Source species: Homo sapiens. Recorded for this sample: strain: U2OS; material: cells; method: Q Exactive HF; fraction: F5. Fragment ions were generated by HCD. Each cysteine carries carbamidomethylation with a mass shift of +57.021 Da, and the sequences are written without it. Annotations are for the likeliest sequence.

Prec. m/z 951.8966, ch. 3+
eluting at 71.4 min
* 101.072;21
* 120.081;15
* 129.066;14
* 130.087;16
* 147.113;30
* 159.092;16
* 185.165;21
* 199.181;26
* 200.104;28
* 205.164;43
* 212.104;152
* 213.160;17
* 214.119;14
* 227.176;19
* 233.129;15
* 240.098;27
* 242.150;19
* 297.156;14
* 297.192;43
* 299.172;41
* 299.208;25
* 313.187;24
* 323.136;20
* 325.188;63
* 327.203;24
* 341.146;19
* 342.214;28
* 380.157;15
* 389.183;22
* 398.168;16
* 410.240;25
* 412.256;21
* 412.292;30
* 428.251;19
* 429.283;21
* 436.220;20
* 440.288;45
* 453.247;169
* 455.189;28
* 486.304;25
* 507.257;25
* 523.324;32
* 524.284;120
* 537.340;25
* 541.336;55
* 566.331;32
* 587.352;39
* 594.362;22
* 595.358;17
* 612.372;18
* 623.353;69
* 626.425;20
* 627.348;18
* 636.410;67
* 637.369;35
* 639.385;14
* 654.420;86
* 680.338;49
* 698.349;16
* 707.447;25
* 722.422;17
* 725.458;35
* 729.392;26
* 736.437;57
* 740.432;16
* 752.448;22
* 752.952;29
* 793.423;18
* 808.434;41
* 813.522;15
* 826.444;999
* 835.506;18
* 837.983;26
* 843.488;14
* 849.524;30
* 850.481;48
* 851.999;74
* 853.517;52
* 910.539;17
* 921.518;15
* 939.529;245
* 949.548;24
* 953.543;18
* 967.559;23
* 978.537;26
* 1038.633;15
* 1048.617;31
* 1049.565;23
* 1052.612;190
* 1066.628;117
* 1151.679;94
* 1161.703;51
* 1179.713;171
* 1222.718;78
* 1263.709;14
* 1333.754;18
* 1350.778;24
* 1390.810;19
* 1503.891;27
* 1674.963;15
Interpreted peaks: 729.392 y6; 826.444 y7 +P; 939.529 y8 +L; 1052.612 y9 +L; 1151.679 y10 +V; 1222.718 y11 +A; 1350.778 y12 +Q; 1674.963 y15 +PNI; 837.983 y15^2; 227.176 b2 +LL; 440.288 b5 +GGV; 541.336 b6 +T; 654.420 b7 +I; 725.458 b8 +A; 853.517 b9 +Q; 910.539 b10 +G; 967.559 b11 +G; 1066.628 b12 +V; 1179.713 b13 +L; 1390.810 b15 +PN; 1503.891 b16 +I; 455.189 y4-H2O; 808.434 y7-H2O; 921.518 y8-H2O; 1333.754 y12-NH3; 523.324 b6-H2O; 636.410 b7-H2O; 707.447 b8-H2O; 835.506 b9-H2O; 949.548 b11-H2O; 1048.617 b12-H2O; 1161.703 b13-H2O; 199.181 a2; 412.292 a5; 626.425 a7; 1038.633 a12; 185.165 int. VL-CO; 200.104 int. AQ; 212.104 int. PN; 213.160 int. VL; 214.119 int. GGV; 242.150 int. IQ; 299.172 int. QAV; 313.187 int. IAQ; 325.188 int. LPN; 327.203 int. LGGV; 412.256 int. IQAV; 453.247 int. PNIQ; 524.284 int. PNIQA; 623.353 int. PNIQAV; 101.072 imm(Q)
Top hit: LLGGVTIAQGGVLPNIQAVLLPKKTESH - 99%
Calculated mass: 2852.6488 Da; Mass error: +6.7 ppm; Bonds covered: 18 of 27; Neutral mass: 2852.668 Da; Residues whose order the peaks leave open: G3-V5, P14-N15, K23-H28